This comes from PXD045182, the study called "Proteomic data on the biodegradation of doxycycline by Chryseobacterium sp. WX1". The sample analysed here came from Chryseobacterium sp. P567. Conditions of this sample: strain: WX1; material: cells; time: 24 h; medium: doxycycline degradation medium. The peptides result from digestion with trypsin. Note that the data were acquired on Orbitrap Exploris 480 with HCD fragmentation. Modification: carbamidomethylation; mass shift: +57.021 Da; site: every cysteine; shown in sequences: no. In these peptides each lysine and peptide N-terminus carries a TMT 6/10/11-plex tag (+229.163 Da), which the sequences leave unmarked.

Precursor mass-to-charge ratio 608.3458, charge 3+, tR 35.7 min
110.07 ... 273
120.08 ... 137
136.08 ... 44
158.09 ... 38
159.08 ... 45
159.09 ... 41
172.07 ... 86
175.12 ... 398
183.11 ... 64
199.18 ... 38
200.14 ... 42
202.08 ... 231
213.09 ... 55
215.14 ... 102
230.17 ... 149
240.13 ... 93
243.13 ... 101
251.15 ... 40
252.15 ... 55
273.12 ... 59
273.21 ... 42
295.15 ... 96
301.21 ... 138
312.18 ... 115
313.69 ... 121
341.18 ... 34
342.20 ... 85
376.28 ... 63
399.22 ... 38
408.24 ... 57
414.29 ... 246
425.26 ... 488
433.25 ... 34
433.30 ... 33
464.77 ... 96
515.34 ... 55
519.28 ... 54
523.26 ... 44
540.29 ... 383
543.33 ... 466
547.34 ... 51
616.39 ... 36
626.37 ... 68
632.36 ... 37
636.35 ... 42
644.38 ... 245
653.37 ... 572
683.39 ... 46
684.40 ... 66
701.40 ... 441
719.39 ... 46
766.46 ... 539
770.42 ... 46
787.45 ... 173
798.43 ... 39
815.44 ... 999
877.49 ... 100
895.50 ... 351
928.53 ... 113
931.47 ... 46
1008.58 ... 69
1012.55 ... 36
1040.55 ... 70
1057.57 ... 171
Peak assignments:
175.12: y1 +R
312.18: y2 +H
425.26: y3 +L
540.29: y4 +D
653.37: y5 +L
766.46: y6 +I
895.50: y7 +E
1008.58: y8 +L
301.21: b1 +A
414.29: b2 +L
543.33: b3 +E
644.38: b4 +T
701.40: b5 +G
815.44: b6 +N
928.53: b7 +L
1057.57: b8 +E
158.09: y1-NH3
295.15: y2-NH3
408.24: y3-NH3
523.26: y4-NH3
636.35: y5-NH3
877.49: y7-H2O
626.37: b4-H2O
683.39: b5-H2O
1040.55: b8-NH3
273.21: a1
515.34: a3
616.39: a4
787.45: a6
159.08: TG internal
172.07: GN internal
215.14: LE-CO internal
243.13: LE internal
251.15: LH internal
273.12: TGN internal
342.20: ILD internal
110.07: immonium H
230.17: whole tag
Possible identities:
#1 ALETGNLEILDLHR	0.99
Modifications: only the fixed ones
Elemental formula: C77[13C]4H136N21[15N]O25
Calculated monoisotopic mass: 1822.0152 Da
Precursor mass error: +0.2 ppm
Matched intensity: 82%
Cleavages seen: 13 of 13
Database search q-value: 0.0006
From protein: Cholesterol oxidase (EU348_14780, A0A411DPR6)
Stretches of unproven order: none
Apparently also in the isolation window: ASMISPDFVGQTIAVHNGK, charge 4, m/z 608.34; its peaks: y1 376.28, y2 433.30, b3 519.28, y3 547.34, b4 632.36, y4 684.40, b5 719.39, b7 931.47